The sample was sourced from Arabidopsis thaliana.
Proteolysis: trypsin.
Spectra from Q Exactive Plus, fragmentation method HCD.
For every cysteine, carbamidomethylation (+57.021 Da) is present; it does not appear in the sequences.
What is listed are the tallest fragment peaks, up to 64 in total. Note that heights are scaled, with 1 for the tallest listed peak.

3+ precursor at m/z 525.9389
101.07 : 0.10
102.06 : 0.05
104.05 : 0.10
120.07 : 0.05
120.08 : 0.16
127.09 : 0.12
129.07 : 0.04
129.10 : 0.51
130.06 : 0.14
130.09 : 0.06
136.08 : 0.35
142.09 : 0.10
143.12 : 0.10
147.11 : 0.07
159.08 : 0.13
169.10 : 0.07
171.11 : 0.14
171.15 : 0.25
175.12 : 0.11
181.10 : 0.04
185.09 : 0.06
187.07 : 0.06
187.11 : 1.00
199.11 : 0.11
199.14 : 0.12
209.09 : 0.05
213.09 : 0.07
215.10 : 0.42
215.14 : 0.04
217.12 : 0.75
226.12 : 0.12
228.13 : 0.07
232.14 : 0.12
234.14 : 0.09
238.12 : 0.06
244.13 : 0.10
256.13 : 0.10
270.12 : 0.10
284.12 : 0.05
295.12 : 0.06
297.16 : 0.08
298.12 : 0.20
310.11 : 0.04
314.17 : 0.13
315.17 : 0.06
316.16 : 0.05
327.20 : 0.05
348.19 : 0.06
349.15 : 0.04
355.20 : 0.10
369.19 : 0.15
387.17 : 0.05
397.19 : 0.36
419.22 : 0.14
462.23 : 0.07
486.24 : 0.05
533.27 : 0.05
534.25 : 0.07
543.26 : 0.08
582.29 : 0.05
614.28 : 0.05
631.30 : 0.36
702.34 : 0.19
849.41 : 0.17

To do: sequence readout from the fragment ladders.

With a charge of 3+, the precursor at m/z 525.9389 amounts to 1574.795 Da as a neutral molecule.

Take water plus a proton (19.018) as the start and read the y series from the C-terminus:
y1 147.11: +128.09 = K
y2 234.14: +87.03 = S
y3 348.19: +114.05 = N
y4 419.22: +71.03 = A
y5 534.25: +115.03 = D
y6 631.30: +97.05 = P
y7 702.34: +71.04 = A
y8 849.41: +147.07 = F
The gap from the last y ion to the whole peptide (MH+) is 726.39, which corresponds to a gap, not read here

With a proton (1.007) as the starting point, the b ladder from the N-terminus reads:
b2 215.10: +214.09 = possibly D + V (order not shown)
b3 314.17: +99.07 = V

The complement of y 849.41 lies 413.23 from b 314.17: a gap, not read here

From these steps alone: [214.09 Da]V[413.23 Da]FAPDANSK.

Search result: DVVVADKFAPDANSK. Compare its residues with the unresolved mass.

214.09 Da is DV, whose residues add up to 214.095.
413.23 Da is VADK, whose residues add up to 413.227.
The whole peptide comes to 1574.794 Da, against 1574.795 measured.

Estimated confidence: 99%
Identified fragments:
- imm(F), 120.08
- y1-H2O, 129.10
- y1-NH3, 130.09
- internal VA-CO, 143.12
- y1, 147.11
- internal AD-CO, 159.08
- internal AP, 169.10
- internal VA, 171.11
- internal VV-CO, 171.15
- internal PD-CO, 185.09
- internal AD, 187.07
- a2, 187.11
- internal VV, 199.14
- internal PD, 213.09
- b2, 215.10
- y2-NH3, 217.12
- y2, 234.14
- internal DK, 244.13
- internal APD, 284.12
- b3, 314.17
- internal ADK, 315.17
- y3, 348.19
- b7-H2O^2+, 355.20
- y4, 419.22
- internal ADKF, 462.23
- y5, 534.25
- y11^2+, 582.29
- y6-NH3, 614.28
- y6, 631.30
- y7, 702.34
- y8, 849.41